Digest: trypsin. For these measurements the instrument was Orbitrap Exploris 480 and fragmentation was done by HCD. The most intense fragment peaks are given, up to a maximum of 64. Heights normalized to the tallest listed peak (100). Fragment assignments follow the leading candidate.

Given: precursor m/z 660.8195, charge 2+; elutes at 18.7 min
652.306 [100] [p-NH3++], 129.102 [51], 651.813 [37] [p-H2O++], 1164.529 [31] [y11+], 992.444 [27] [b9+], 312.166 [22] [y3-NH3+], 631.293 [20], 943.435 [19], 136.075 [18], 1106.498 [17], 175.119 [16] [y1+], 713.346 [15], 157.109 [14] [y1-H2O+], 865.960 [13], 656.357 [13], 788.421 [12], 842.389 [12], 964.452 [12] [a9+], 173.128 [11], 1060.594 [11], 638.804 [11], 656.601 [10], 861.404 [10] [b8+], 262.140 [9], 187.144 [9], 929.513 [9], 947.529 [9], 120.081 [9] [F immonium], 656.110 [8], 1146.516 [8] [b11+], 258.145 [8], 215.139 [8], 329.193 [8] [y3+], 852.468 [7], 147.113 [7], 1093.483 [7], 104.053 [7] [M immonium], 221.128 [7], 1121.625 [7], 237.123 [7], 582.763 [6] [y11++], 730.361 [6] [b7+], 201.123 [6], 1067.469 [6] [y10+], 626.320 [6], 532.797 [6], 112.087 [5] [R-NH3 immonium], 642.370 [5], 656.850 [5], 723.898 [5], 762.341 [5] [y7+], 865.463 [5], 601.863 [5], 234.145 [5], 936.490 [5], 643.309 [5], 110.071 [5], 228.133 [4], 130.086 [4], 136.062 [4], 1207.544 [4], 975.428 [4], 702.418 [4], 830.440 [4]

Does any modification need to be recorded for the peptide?
Modifications to report: none.

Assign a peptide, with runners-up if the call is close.
RPGFTGNMMPGR [secure, 99%]

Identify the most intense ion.
m/z 652.306 is assigned as p-NH3++, that is, the whole peptide after loss of ammonia.

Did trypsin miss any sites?
There are none.